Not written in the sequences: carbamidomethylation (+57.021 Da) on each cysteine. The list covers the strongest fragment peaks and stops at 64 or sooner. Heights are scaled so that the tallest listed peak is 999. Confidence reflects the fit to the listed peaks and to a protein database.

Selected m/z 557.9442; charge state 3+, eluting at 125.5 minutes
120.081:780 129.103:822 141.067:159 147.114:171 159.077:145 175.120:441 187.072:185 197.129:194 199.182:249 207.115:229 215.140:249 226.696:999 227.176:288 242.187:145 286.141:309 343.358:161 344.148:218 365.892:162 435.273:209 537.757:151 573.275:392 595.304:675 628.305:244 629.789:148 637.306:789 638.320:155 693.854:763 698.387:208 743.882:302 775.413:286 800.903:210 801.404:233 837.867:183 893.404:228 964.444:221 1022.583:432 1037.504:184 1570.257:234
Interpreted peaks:
m/z 637.31: y11(2+)
m/z 120.08: imm(F)
m/z 693.85: y12(2+)
m/z 595.30: y4
m/z 175.12: y1
m/z 573.28: y10(2+)
m/z 286.14: b3
m/z 628.31: y11-H2O(2+)
m/z 801.40: y14(2+)+i
m/z 893.40: b9
m/z 964.44: b10
m/z 800.90: y14(2+)
m/z 435.27: y3
m/z 187.07: b2
m/z 537.76: y9(2+)
m/z 159.08: a2
Peptide matches:
  ADVIQATGDAICIFR, carrying a sodium ion in place of a proton (+21.982 Da) at an undetermined site	90%

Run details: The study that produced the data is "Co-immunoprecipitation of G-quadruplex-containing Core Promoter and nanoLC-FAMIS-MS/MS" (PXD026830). Organism: Homo sapiens. The study asks how G-quadruplex structures in core promoter DNA influence transcription by identifying nuclear proteins that bind a biotin-labeled G4-forming core promoter DNA. Pull-downs with HEK293T nuclear extract were done with or without the G4-stabilizing ligand TMPyP4 (20 µM). Sample conditions: strain: HEK293T; material: nuclear extract; extract: pull-down with biotinylated G4-containing core promoter DNA; treatment: TMPyP4; dose: 20 µM. Proteolytic enzyme: trypsin. Run on Orbitrap Exploris 480, fragmented with HCD.